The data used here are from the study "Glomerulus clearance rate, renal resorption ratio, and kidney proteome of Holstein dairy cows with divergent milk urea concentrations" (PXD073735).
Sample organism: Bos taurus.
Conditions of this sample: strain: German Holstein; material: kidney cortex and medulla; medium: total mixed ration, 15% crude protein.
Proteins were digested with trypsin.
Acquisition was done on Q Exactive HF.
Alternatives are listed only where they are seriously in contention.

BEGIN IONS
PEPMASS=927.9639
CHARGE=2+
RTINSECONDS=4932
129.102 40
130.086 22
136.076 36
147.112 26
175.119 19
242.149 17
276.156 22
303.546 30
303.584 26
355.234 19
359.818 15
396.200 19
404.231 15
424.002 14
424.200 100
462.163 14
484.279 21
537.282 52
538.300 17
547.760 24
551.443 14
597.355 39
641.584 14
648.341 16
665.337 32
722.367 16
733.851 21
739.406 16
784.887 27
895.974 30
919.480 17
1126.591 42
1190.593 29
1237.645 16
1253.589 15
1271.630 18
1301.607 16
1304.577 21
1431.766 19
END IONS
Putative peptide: [Acetyl]-MLHLQGPQM[Oxidation]LQMLEK
Estimated confidence: 90%
Other candidates: [Acetyl]-MLHLQGPQMLQM[Oxidation]LEK (confidence 10%)
The site of the modification is ambiguous.
Modifications: acetylation on the N-terminus and oxidation on M9
Elemental formula: C80H135N21O23S3
Calculated monoisotopic mass: 1853.9202 Da
Precursor error: -3.7 ppm
Explained intensity: 54%
Measured neutral mass: 1853.913 Da
Fragment assignments (first sequence): 147.112 -> y1; 276.156 -> y2; 648.341 -> y5; 1190.593 -> y10; 784.887 -> y13++; 424.200 -> b3; 537.282 -> b4; 665.337 -> b5; 722.367 -> b6; 547.760 -> b9++; 733.851 -> b12++; 129.102 -> y1-H2O; 130.086 -> y1-NH3; 1126.591 -> y10-CH4SO; 1301.607 -> y11-NH3; 396.200 -> a3; 242.149 -> int LQ